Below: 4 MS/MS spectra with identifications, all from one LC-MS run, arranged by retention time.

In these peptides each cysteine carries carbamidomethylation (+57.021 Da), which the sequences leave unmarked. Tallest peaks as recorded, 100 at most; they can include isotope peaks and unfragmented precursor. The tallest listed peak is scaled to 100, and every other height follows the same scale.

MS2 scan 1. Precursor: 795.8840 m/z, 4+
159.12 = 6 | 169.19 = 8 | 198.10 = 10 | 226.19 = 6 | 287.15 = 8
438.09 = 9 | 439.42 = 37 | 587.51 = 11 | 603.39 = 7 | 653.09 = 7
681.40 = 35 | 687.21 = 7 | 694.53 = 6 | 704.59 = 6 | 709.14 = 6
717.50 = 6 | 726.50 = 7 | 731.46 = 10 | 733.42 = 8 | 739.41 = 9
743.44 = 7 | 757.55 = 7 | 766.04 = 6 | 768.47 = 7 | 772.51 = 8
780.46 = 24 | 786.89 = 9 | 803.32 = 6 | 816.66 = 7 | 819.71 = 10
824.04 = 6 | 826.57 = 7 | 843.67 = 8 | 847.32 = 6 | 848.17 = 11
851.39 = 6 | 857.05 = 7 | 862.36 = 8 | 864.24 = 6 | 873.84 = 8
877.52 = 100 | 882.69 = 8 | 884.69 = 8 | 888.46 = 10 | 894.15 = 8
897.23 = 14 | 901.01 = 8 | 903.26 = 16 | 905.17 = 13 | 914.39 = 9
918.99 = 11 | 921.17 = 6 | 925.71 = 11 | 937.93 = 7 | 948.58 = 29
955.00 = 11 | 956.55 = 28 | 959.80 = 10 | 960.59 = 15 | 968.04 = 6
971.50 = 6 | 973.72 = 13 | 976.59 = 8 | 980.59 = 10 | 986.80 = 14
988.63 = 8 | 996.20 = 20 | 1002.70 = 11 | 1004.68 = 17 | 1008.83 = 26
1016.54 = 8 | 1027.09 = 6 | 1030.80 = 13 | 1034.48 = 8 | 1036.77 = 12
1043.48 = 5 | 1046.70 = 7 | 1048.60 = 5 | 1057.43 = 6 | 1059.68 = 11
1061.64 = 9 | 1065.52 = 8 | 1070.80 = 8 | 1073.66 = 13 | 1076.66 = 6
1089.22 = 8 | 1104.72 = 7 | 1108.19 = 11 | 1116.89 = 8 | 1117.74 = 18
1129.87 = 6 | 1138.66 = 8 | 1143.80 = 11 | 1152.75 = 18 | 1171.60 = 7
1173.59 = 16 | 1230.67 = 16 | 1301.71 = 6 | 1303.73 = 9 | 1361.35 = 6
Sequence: ASGVNFNFHSEGNKFQDAGPQAPVGSVYQK, 99%
Share of listed intensity explained: 37% | Neutral mass: 3179.507 Da | Residues the ladder does not order: A1-S2, G3-S10, G12-D17, G25-K30
Fragment ions:
b2	159.12
b3-H2O	198.10
y8²⁺	439.42
y11²⁺	587.51
y6	681.40
y7	780.46
y8	877.52
y9	948.58
b9-H2O or y26³⁺	956.55
y19²⁺	996.20
b19²⁺	1004.68
b10-H2O	1043.48
b10	1061.64
y10	1076.66
b21-H2O²⁺	1108.19
b22-H2O²⁺	1143.80
b22²⁺	1152.75
y11	1173.59
y12	1230.67
y13	1301.71

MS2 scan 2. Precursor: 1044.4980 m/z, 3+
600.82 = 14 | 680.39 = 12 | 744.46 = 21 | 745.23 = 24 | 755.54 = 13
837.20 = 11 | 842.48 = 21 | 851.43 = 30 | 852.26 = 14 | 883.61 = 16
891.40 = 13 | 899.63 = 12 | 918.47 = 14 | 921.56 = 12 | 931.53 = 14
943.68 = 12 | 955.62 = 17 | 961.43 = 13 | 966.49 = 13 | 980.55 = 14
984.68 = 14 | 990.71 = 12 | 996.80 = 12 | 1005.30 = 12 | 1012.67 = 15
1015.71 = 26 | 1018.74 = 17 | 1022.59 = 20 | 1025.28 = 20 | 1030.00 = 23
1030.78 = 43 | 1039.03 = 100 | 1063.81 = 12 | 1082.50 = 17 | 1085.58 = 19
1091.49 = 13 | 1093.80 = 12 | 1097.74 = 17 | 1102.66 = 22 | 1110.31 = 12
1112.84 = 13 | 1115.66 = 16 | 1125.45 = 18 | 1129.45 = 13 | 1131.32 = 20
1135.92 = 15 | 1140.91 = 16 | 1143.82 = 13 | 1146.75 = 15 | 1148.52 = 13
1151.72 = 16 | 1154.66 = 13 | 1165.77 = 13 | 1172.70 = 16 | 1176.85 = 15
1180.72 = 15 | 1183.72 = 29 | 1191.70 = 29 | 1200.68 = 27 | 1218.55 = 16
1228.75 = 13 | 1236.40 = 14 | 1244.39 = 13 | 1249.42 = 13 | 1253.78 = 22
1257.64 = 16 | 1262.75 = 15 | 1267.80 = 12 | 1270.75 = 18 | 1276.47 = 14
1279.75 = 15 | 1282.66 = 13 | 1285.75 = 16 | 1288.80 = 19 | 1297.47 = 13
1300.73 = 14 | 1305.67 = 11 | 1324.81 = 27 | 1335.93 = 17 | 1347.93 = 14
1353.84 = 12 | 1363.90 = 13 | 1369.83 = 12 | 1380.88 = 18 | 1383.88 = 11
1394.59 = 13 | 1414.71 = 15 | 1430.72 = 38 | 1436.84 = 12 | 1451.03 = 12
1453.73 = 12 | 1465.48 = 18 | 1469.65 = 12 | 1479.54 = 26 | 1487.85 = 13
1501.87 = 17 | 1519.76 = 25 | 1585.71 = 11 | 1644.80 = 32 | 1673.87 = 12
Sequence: VNNRAAEEAFVNDVDEASPGTEWERVAR, 90%
Share of listed intensity explained: 17% | Neutral mass: 3130.472 Da | Residues the ladder does not order: V1-R4, E8-A9, V11-D13, V14-D15, E16-S18, P19-A27
Fragment ions:
b7	755.54
y15²⁺	851.43
b9	955.62
b10	1102.66
b11-H2O or y10-NH3	1183.72
y10	1200.68
y22²⁺	1253.78
y24²⁺	1324.81
b13	1430.72
b27²⁺	1479.54
y13	1487.85
b15	1644.80

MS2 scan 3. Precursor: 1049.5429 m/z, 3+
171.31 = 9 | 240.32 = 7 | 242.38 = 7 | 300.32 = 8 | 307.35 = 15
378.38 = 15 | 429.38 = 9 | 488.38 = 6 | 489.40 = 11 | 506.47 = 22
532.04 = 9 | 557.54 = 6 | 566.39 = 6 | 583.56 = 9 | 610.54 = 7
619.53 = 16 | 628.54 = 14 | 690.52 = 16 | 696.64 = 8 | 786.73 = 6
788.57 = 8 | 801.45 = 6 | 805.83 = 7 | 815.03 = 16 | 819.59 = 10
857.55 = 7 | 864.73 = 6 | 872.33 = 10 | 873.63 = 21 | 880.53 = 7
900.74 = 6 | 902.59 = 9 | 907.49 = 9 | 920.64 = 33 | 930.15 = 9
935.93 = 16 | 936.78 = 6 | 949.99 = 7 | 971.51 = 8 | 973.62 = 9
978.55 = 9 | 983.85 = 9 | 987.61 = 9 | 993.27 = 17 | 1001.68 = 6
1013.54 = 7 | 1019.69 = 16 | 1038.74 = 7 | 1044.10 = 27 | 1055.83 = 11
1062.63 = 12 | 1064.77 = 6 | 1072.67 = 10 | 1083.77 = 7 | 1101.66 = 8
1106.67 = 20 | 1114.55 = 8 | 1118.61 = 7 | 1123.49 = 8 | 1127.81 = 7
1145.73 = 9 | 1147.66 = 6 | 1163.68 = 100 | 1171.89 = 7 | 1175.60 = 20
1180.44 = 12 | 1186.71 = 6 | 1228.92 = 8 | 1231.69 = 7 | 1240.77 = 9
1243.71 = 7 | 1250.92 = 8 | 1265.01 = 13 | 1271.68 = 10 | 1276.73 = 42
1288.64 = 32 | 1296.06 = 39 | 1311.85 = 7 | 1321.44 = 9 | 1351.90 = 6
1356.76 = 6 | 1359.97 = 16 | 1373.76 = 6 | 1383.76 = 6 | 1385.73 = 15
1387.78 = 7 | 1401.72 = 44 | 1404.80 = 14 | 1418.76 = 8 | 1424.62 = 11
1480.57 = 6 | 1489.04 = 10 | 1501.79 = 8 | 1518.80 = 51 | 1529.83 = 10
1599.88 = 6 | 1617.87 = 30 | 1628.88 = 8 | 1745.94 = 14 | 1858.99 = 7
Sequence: AVEEKACNCLLLKVNQIGSVTEAIQACK, 99%
Share of listed intensity explained: 74% | Neutral mass: 3145.607 Da | Residues the ladder does not order: A1-V2, C27-K28
Fragment ions:
b2	171.31
b3	300.32
y2	307.35
y3	378.38
b4	429.38
y4-H2O	488.38
y4-NH3	489.40
y4	506.47
b9²⁺	532.04
b5	557.54
b6-H2O	610.54
y5	619.53
b6	628.54
y6	690.52
b7	788.57
y7-H2O	801.45
b14²⁺	815.03
y7	819.59
b15²⁺	872.33
y16²⁺	873.63
b8 or y8-H2O	902.59
y8	920.64
y17²⁺	930.15
b16²⁺	935.93
y25³⁺	949.99
b17-H2O²⁺	983.85
y9-H2O	1001.68
y9	1019.69
b19-H2O²⁺	1055.83
b9	1062.63
b19²⁺	1064.77
y10	1106.67
b20²⁺ or y20-H2O²⁺	1114.55
y20²⁺	1123.49
y11-H2O	1145.73
a10	1147.66
y11	1163.68
b10	1175.60
y21²⁺	1180.44
b23²⁺	1265.01
b11-NH3	1271.68
y12	1276.73
b11	1288.64
y23²⁺	1296.06
b24²⁺	1321.44
y24²⁺	1359.97
a12	1373.76
b12-H2O	1383.76
y13-NH3	1387.78
b12	1401.72
y13	1404.80
y25²⁺	1424.62
y26²⁺	1489.04
y14	1518.80
b13	1529.83
y15-H2O	1599.88
y15	1617.87
b14	1628.88
y16	1745.94
y17	1858.99

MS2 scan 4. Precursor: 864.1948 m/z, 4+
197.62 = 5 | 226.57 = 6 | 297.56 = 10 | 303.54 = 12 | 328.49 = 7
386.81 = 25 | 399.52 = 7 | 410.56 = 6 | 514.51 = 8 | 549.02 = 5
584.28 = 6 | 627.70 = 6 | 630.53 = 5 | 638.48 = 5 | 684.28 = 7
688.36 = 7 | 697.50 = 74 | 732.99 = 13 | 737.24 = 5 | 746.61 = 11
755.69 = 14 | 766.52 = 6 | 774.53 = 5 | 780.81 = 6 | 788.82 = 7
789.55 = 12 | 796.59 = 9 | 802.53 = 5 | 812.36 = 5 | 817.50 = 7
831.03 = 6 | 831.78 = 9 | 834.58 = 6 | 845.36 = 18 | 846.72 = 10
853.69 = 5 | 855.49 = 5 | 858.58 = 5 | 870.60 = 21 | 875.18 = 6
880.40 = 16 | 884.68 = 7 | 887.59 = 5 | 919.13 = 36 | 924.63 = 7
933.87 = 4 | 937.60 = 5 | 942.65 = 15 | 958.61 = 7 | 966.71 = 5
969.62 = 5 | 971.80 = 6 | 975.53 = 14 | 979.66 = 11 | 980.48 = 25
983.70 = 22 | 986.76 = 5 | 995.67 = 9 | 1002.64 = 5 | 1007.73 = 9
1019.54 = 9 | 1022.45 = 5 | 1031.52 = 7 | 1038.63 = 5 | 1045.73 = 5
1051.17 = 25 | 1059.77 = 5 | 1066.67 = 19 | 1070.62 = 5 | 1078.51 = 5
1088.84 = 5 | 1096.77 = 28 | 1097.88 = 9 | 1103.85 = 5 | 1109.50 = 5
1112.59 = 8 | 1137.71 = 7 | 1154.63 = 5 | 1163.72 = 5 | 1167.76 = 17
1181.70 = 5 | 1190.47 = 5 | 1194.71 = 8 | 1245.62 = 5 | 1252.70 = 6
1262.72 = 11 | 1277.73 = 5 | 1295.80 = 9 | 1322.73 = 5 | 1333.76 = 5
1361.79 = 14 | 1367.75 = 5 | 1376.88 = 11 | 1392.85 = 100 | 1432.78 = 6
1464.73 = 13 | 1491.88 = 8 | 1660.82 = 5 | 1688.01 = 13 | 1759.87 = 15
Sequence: MGNPDDAPYDAIHVGAAAPVVPQALIDQLKPGGR, 99%
Share of listed intensity explained: 28% | Neutral mass: 3452.750 Da | Residues the ladder does not order: M1-V14, G15-A17, P19-V20, Q28-L29, K30-R34
Fragment ions:
y5	514.51
y10²⁺	549.02
y14²⁺	746.61
y7	755.69
y8	870.60
y17²⁺	880.40
y9-NH3	966.71
y20²⁺	979.66
y9	983.70
b21²⁺	1031.52
y10	1096.77
y11	1167.76
y12	1295.80
y13	1392.85
y14	1491.88
y16	1688.01

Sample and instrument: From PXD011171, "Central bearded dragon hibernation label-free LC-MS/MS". The specimen is from Pogona vitticeps. Digestion enzyme: trypsin. Instrument = Orbitrap Fusion Lumos. Expect fragment mass errors of up to 0.5 m/z.